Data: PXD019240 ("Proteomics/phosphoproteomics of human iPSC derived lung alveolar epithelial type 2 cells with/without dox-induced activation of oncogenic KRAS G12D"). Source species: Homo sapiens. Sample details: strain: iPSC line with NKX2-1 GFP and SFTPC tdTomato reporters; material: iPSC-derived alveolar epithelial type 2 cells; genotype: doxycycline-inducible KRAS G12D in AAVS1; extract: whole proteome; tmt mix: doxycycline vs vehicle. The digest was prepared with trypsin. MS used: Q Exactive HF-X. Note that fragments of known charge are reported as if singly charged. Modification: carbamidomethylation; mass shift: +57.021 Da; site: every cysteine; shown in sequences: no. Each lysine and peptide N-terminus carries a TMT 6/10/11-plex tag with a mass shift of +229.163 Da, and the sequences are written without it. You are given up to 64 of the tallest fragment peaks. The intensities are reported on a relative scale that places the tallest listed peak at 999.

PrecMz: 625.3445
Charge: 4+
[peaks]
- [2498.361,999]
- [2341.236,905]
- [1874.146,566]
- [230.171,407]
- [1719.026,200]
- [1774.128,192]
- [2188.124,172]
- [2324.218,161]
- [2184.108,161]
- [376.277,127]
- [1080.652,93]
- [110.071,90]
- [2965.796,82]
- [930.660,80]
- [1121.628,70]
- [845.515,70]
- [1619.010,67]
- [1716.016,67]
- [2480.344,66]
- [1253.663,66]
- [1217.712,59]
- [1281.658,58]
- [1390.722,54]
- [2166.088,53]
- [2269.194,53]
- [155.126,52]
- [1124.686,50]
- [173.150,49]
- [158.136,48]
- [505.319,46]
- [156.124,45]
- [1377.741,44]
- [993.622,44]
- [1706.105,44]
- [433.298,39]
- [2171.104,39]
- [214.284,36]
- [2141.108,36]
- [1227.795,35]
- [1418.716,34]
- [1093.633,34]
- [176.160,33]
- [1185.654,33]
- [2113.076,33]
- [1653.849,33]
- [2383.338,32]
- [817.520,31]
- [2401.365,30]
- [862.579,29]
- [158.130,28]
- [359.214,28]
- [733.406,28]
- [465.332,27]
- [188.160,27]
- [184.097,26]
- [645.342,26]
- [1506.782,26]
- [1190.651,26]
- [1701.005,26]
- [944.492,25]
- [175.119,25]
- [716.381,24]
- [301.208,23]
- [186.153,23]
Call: EKEFECHSMKEK
Chance of being right: 0.90
Modified residues: only the fixed ones
Chemical formula: C98[13C]16H184N22[15N]4O31S2
Calculated mass: 2497.3480 Da
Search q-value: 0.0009
Protein match: Thyroid receptor-interacting protein 11 (TRIP11, Q15643)
Organism: Homo sapiens
Neutral mass: 2497.349 Da
Peaks accounted for: {"110.071": "imm(H)", "230.171": "intact tag", "359.214": "b1", "376.277": "y1", "505.319": "y2", "817.520": "a3", "845.515": "b3", "862.579": "y3", "993.622": "y4", "1080.652": "y5", "1093.633": "a5", "1121.628": "b5", "1217.712": "y6", "1253.663": "a6", "1281.658": "b6", "1377.741": "y7", "1390.722": "a7", "1418.716": "b7", "1506.782": "y8", "1653.849": "y9", "2498.361": "p"}